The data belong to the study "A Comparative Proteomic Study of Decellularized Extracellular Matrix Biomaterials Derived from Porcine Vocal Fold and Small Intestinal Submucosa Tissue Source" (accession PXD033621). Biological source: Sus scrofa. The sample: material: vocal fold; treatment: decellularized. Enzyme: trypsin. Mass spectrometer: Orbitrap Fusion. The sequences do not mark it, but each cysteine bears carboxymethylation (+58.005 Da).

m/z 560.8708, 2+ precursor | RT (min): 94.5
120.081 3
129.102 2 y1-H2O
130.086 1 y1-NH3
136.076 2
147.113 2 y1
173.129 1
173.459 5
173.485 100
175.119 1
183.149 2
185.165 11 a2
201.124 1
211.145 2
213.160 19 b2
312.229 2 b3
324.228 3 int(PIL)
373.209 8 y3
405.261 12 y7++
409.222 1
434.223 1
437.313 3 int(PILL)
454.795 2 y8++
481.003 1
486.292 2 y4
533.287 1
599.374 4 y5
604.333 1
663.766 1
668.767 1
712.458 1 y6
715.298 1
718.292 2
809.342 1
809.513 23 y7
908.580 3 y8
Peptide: VLVPILLPEK
Match confidence: very strong
Modified residues: none | Mass error: +0.3 ppm | Share of listed intensity explained: 43% | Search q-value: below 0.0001 | Order not shown by the fragments: V1-L2, P8-E9